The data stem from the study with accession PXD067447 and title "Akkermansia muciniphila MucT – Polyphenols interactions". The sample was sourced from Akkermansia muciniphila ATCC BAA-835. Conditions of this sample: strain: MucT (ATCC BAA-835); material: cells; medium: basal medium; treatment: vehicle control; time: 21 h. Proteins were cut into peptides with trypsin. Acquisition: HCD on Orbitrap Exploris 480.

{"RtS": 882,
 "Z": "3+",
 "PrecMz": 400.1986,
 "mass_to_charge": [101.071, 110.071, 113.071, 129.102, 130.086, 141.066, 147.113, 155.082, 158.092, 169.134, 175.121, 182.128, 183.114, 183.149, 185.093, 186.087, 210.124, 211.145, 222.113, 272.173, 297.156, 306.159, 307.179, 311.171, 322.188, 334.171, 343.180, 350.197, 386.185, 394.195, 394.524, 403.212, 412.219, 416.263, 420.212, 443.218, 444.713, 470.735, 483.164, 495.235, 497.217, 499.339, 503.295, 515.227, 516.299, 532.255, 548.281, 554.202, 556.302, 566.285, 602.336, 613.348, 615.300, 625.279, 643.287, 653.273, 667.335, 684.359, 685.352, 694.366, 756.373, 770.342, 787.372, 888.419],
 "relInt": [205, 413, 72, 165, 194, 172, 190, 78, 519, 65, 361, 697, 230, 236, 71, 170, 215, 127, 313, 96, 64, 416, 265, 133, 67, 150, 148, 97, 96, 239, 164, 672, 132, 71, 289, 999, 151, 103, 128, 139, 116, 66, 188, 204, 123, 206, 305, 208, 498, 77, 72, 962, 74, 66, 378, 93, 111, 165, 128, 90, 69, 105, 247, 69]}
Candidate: QVT[-18.0106]TCQLHMR
Chance of being right: 0.55
Observed mass: 1197.574 Da
Peak assignments: 101.071 -> a1, 110.071 -> imm. H, 158.092 -> y1-NH3, 175.121 -> y1, 183.114 -> int. VT[-18.0106], 185.093 -> int. T[-18.0106]T, 210.124 -> b2-H2O, 222.113 -> y3(2+), 306.159 -> y2, 311.171 -> b3, 334.171 -> y5-NH3(2+), 394.524 -> prec-NH3(3+), 412.219 -> b4, 443.218 -> y3, 444.713 -> y7(2+), 497.217 -> b5-H2O, 515.227 -> b5, 556.302 -> y4, 625.279 -> b6-H2O, 643.287 -> b6, 667.335 -> y5-NH3, 684.359 -> y5, 756.373 -> b7, 770.342 -> y6-NH3, 787.372 -> y6, 888.419 -> y7